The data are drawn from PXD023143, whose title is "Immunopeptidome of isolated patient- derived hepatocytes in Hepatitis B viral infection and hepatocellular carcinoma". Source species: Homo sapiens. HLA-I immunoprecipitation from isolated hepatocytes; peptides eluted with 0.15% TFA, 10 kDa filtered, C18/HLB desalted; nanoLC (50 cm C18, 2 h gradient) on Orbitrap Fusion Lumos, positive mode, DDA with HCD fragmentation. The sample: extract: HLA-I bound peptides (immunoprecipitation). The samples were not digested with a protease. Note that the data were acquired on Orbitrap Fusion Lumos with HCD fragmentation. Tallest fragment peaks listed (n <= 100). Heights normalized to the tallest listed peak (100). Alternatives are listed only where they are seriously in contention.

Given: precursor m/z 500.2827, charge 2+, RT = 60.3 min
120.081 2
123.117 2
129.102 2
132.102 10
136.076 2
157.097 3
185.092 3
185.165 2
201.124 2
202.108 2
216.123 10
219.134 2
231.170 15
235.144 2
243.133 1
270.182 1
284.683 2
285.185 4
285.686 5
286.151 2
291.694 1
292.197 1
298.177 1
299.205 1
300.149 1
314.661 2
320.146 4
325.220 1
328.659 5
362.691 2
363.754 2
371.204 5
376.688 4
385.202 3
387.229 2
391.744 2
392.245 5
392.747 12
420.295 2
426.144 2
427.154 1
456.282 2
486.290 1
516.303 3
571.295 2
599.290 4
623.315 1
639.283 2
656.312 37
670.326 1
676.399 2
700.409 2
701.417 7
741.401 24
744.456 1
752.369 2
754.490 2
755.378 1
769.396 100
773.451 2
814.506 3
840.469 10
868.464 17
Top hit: NRDNVGLVL (confidence 95%)
Modified residues: none | Molecular formula: C42H74N14O14 | Monoisotopic mass: 998.5509 Da | Precursor mass error: -0.0 ppm | Intensity explained: 68% | Cleavages seen: 4 of 8 | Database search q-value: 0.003 | From protein: Protein angel homolog 1 (ANGEL1, Q9UNK9) | Residues: 360-368 | Species: Homo sapiens | Precursor neutral mass: 998.551 Da | Order not fixed by the main ion series: N1-V5
Fragment assignments:
* 129.102 = int. VG-28
* 132.102 = y1
* 157.097 = int. VG
* 231.170 = y2
* 270.182 = int. VGL
* 300.149 = b5^2
* 320.146 = b6-17^2
* 328.659 = b6^2
* 376.688 = b7-17^2
* 385.202 = b7^2
* 571.295 = a5
* 599.290 = b5
* 639.283 = b6-17
* 656.312 = b6
* 741.401 = a7
* 752.369 = b7-17
* 769.396 = b7
* 840.469 = a8
* 868.464 = b8